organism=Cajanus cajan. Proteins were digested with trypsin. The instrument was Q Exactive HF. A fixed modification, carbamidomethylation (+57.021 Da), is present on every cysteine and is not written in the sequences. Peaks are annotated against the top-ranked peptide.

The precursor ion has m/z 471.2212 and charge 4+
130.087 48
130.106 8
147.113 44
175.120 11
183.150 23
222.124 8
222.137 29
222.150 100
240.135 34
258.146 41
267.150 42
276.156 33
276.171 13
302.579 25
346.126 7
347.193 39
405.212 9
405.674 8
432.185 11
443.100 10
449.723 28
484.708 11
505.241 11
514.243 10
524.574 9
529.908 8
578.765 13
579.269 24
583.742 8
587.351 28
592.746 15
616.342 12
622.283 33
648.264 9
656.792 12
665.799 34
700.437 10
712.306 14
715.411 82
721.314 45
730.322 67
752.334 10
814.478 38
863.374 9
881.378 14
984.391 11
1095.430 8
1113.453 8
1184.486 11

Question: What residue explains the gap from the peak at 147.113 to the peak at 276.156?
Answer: Observed difference: 129.043. Matching residue: glutamate (E). Residue mass: 129.043.

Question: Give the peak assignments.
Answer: 147.113 is y(1) | 276.156 is y(2) | 347.193 is y(3) | 449.723 is y(7)(2+) | 514.243 is y(8)(2+) | 578.765 is y(9)(2+) | 622.283 is y(10)(2+) | 665.799 is y(11)(2+) | 730.322 is y(12)(2+) | 130.087 is y(1)-17 | 258.146 is y(2)-18 | 505.241 is y(8)-18(2+) | 656.792 is y(11)-18(2+) | 721.314 is y(12)-18(2+) | 267.150 is a(2) | 276.171 is int FK | 346.126 is int SEE | 405.212 is int FKE

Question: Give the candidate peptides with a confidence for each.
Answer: FFKESSEEEREHAEK (confidence 0.99)

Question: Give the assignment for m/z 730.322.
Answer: Peak m/z 730.322 -> y(12)(2+): the last 12 residues (ESSEEEREHAEK), charge 2+.

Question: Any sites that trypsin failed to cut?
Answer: The count is 2, after K3 and R10.

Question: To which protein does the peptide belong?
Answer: Ferritin (KK1_026167, A0A151RU82), residues 134 to 148; number of other genes with the same peptide: 3.

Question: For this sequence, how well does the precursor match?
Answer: The m/z should be 471.2208 in theory, so the error is +0.9 ppm.